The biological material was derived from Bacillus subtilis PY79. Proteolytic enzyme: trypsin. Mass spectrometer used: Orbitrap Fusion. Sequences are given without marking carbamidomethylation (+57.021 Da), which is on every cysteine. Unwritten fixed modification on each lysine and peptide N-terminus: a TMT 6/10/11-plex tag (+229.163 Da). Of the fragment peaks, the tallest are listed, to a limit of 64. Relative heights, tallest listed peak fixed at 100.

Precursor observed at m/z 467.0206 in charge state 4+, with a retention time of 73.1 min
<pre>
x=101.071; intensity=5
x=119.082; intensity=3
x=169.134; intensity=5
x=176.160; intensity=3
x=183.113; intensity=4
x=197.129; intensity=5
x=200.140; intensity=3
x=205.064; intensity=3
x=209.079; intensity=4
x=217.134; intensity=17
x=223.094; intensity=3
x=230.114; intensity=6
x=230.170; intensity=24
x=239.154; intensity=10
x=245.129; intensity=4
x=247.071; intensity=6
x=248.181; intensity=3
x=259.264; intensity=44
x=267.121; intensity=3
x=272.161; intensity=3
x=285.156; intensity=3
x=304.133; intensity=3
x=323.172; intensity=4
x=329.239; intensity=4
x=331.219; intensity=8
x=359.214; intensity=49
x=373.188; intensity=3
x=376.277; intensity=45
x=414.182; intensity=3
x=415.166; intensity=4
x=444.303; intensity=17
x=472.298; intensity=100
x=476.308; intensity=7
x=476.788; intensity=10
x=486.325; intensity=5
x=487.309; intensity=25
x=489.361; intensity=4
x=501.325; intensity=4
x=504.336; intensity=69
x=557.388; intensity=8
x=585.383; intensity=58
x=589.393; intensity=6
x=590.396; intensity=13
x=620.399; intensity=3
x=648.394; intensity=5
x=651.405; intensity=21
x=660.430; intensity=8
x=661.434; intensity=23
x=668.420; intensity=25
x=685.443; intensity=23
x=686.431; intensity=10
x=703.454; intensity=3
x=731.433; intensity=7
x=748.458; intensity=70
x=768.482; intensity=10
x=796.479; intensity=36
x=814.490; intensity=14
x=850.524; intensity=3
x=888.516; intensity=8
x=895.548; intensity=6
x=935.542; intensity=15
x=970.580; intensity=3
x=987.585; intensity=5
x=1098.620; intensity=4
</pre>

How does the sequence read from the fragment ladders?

The precursor at m/z 467.0206 with charge 4+ has a neutral mass of 1864.053 Da.

y ladder, read from the C-terminal end, beginning with water plus a proton (19.018):
y1 376.277: +357.259 = K(+229.16)
y2 504.336: +128.059 = Q
y3 651.405: +147.069 = F
y4 748.458: +97.053 = P
How far from the last y ion to MH+? 1116.60 = an unread stretch

b-ion series, N-terminus onward, starting at 1.007 (a proton):
b1 359.214: +358.207 = E with the terminal +229.16
b2 472.298: +113.084 = L/I
b3 585.383: +113.085 = L/I
b4 686.431: +101.048 = T
b5 814.490: +128.059 = Q
b? 970.580: +156.090 = a gap that may be R, or G + V (this step gives no order)

Given the precursor mass, the b ion at 970.580 and the y ion at 748.458 break bonds that are 147.03 apart: M(+15.99)

Putting the steps together: ELLTQ[156.090 Da]M[Oxidation]PFQK. This is not a full sequence. L = Leu or Ile.

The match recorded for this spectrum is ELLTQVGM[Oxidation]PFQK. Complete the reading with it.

156.090 = VG (calculated 156.090)
The peptide's calculated mass is 1864.053 Da.

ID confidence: confident, 99%
Peak identities: 376.28 y1; 504.34 y2; 651.41 y3; 748.46 y4; 359.21 b1; 472.30 b2; 585.38 b3; 686.43 b4; 814.49 b5; 970.58 b7; 486.33 y2-H2O; 487.31 y2-NH3; 731.43 y4-NH3; 888.52 y6-CH4SO; 987.59 y7-CH4SO; 668.42 b4-H2O; 796.48 b5-H2O; 895.55 b6-H2O; 331.22 a1; 444.30 a2; 557.39 a3; 205.06 int GM[Oxidation]; 217.13 int PF-CO; 230.11 int TQ; 245.13 int PF; 285.16 int QVG; 304.13 int VGM[Oxidation]; 373.19 int PFQ; 101.07 Q immonium; 230.17 whole tag